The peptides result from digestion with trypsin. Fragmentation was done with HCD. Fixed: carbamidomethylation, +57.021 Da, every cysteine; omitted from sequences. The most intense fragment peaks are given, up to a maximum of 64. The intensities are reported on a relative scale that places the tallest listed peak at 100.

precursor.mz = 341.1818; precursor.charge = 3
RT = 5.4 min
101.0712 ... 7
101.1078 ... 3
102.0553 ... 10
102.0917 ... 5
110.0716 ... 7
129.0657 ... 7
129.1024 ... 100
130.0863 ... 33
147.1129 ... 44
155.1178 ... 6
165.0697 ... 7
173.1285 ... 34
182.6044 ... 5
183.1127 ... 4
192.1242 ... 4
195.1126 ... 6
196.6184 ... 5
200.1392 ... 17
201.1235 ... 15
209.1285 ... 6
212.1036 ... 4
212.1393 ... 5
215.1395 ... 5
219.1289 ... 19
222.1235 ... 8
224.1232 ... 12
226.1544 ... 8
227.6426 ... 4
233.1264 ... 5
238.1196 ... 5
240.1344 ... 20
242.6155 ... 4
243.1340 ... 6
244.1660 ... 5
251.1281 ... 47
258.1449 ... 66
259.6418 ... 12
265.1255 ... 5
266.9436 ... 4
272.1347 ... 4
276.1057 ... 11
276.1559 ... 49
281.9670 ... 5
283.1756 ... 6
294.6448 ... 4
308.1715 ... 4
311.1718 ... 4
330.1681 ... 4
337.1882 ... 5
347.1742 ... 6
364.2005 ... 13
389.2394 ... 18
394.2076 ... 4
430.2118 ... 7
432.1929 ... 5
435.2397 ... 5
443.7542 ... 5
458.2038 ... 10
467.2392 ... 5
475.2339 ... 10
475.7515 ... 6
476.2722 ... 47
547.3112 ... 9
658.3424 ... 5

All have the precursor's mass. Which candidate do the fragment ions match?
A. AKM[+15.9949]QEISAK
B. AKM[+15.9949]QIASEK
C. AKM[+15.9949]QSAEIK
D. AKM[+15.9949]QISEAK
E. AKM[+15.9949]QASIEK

Option E. Matching b and y ions: 7 for A, 8 for B, 8 for C, 7 for D and 10 for E.

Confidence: confident
Annotation: y1-H2O 129.1024; y2-H2O 258.1449; y2 276.1559; y4 476.2722; y1 147.1129; internal SI-CO 173.1285; y1-NH3 130.0863; y3 389.2394; b2 200.1392; internal SI 201.1235; imm(E) 102.0553; b4 475.2339; b4-NH3 458.2038; y5 547.3112; imm(Q) 101.0712; internal IE 243.1340; b3-CH4SO 283.1756; b3 347.1742; y8 2+ 475.7515; y8-NH3 2+ 467.2392; internal IE-CO 215.1395; b4 2+ 238.1196; y8-CH4SO 2+ 443.7542; b5-NH3 2+ 265.1255; y6-NH3 658.3424; internal SIE 330.1681; b2-NH3 183.1127; imm(K) 101.1078